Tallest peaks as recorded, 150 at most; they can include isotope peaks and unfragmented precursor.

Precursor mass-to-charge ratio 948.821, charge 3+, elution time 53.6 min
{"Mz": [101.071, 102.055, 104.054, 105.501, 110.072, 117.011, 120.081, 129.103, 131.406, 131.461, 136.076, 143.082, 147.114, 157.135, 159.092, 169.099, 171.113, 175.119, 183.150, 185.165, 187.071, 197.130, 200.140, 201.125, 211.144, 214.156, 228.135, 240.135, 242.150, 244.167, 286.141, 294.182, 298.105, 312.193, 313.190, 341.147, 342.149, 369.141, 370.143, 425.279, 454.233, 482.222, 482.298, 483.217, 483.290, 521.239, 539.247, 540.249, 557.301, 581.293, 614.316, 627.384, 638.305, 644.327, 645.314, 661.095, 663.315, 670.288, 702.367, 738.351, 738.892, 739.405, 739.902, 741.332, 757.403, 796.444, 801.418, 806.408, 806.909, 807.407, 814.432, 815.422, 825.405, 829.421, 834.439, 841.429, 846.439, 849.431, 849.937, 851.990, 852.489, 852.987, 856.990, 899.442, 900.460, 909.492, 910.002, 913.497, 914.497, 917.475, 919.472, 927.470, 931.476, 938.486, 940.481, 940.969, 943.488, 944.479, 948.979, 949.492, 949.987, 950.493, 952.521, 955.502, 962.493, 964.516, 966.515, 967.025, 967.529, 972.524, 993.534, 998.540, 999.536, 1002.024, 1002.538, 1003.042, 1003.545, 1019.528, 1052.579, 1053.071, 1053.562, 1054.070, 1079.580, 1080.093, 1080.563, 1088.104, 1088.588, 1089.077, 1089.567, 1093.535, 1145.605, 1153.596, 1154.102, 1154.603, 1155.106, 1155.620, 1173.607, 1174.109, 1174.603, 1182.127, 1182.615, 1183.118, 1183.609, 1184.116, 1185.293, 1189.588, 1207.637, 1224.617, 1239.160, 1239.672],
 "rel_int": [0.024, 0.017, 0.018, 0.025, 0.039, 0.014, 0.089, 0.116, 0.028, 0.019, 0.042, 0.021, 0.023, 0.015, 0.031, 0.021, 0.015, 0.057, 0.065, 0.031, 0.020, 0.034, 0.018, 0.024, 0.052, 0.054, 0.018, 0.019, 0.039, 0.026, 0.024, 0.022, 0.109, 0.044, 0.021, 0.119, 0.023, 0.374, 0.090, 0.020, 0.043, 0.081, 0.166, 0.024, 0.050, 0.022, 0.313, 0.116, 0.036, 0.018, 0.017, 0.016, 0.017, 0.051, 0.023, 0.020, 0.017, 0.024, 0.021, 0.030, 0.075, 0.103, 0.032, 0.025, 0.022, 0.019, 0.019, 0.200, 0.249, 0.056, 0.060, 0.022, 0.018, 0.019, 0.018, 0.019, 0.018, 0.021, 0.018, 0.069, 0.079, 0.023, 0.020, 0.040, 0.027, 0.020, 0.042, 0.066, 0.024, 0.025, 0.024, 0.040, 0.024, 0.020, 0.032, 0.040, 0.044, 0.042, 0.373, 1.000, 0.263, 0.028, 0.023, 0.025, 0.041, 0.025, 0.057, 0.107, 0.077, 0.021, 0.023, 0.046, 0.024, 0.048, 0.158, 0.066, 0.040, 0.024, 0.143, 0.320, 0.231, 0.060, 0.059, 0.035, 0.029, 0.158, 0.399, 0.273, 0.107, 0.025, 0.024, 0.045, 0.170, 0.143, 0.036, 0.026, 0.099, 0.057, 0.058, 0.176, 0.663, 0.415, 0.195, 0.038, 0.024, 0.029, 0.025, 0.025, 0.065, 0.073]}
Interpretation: (-17.03)-QADALGMATANDLIGPVRDILEDHGIR, 0.99
Share of listed intensity explained: 23%; Backbone bonds with an ion: 13 of 26; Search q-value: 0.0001; Protein match: Universal stress protein family (DVU_0006, Q72G54); Location: 68-94; Protein's organism: Nitratidesulfovibrio vulgaris
Identified fragments:
369.141 b4
539.247 b6
1182.127 y22++
1052.579 y19++
341.147 a4
540.249 b6 isotope
298.105 b3
1173.607 y22-NH3++
370.143 b4 isotope
482.222 b5
852.489 y15++ isotope
738.892 y13++
851.990 y15++
1079.580 y20-NH3++
1174.603 y22-NH3++ 2nd isotope
175.119 y1
966.515 y17++
1174.109 y22-NH3++ isotope
1002.024 y18++
1153.596 y21++
454.233 a5
910.002 y16++ isotope
110.072 H immonium
242.150 ALG internal
741.332 b8
670.288 b7
101.071 Q immonium
993.534 y18-NH3++
852.987 y15++ 2nd isotope
952.521 y8
342.149 a4 isotope
521.239 b6-H2O
909.492 y16++
104.054 M immonium
102.055 E immonium

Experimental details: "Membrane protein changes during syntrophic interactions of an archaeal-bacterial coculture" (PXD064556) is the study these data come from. Organisms in this study: Nitratidesulfovibrio vulgaris str. Hildenborough and Methanococcus maripaludis S2. Experimental condition: material: whole cells; medium: CCMA medium, anaerobic, 37 °C; time: stationary phase. The protein sample was treated with trypsin for digestion. Acquired on Orbitrap Exploris 480 with HCD.